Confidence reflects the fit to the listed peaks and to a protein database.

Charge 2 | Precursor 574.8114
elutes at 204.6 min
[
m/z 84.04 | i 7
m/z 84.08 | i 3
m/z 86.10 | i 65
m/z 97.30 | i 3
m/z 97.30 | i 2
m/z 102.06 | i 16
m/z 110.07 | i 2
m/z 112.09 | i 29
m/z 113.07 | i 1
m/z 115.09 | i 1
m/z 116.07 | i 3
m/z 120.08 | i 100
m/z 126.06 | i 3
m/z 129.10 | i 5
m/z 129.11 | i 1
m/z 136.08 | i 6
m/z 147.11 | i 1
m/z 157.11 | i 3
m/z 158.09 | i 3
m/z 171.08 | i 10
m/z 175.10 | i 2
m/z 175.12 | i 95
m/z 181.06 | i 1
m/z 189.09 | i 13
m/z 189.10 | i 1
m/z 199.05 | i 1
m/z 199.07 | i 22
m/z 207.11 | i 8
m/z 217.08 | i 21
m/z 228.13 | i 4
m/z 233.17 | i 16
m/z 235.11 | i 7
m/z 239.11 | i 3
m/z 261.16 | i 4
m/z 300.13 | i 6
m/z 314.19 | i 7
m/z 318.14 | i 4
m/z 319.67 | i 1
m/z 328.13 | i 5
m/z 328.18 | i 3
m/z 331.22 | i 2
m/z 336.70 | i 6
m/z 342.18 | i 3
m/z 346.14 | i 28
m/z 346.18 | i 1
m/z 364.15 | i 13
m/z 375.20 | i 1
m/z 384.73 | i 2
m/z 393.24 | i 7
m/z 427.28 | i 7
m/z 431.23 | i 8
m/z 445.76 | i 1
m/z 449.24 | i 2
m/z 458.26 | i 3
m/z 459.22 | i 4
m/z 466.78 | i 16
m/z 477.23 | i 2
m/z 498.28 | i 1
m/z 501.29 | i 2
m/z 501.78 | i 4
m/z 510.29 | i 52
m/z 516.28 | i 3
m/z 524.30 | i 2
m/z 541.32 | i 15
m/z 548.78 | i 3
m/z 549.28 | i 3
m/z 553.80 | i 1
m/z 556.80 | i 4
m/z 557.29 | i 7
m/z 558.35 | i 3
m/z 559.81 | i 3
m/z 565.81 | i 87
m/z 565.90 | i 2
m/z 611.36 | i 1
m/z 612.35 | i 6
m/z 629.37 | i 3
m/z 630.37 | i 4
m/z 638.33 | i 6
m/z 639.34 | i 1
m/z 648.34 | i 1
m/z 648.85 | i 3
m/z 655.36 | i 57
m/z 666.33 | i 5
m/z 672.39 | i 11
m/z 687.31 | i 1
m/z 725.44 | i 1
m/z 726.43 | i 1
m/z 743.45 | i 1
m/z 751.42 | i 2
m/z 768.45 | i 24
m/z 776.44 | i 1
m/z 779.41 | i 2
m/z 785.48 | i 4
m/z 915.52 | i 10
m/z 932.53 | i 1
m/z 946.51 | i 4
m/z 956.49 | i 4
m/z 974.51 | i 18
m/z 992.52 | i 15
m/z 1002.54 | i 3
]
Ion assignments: [(84.04, "E-H2O immonium"), (86.10, "L/I immonium"), (102.06, "a1"), (112.09, "R-NH3 immonium"), (120.08, "F immonium"), (129.11, "R immonium"), (157.11, "y1-H2O"), (158.09, "y1-NH3"), (175.12, "y1"), (189.09, "a2"), (199.07, "b2-H2O"), (207.11, "internal SF-CO"), (217.08, "b2"), (228.13, "internal IN"), (233.17, "internal FI-CO"), (235.11, "internal SF"), (261.16, "internal FI"), (314.19, "y2-NH3"), (328.18, "y5-NH3++"), (331.22, "y2"), (336.70, "y5++"), (342.18, "internal INN"), (346.14, "b3-H2O"), (364.15, "b3"), (375.20, "internal FIN"), (384.73, "y6-NH3++"), (393.24, "y6++"), (427.28, "y3-NH3"), (449.24, "a4"), (458.26, "y7-NH3++"), (459.22, "b4-H2O"), (466.78, "y7++"), (477.23, "b4"), (498.28, "internal NNLR"), (501.29, "y8-H2O++"), (501.78, "y8-NH3++"), (510.29, "y8++"), (541.32, "y4-NH3"), (558.35, "y4"), (565.81, "parent-H2O++"), (655.36, "y5-NH3"), (672.39, "y5"), (687.31, "b6-H2O"), (768.45, "y6-NH3"), (785.48, "y6"), (915.52, "y7-NH3"), (946.51, "a8"), (956.49, "b8-H2O"), (974.51, "b8"), (1002.54, "y8-NH3")]
Peptide call: ESFINNLRR
Estimated probability: 99%
Modified residues: none; Calculated monoisotopic mass: 1147.6098 Da; Cleavages seen: 7 of 8; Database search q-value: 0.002; Source protein: Keratin, type II cytoskeletal 1 (KRT1, P04264); Location: 232-240; Measured neutral mass: 1147.608 Da

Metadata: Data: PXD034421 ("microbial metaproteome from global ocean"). The origin of the sample is Escherichia coli. Seawater filtered to >0.8, 0.2-0.8 and <0.2 µm fractions; urea/thiourea lysis, bead-beating, FASP trypsin digestion, C18 desalting; 90 min nanoLC gradient, Q Exactive, DDA. Experimental condition: material: seawater plankton. Protease for the digest: trypsin. Note that the instrument was Q Exactive.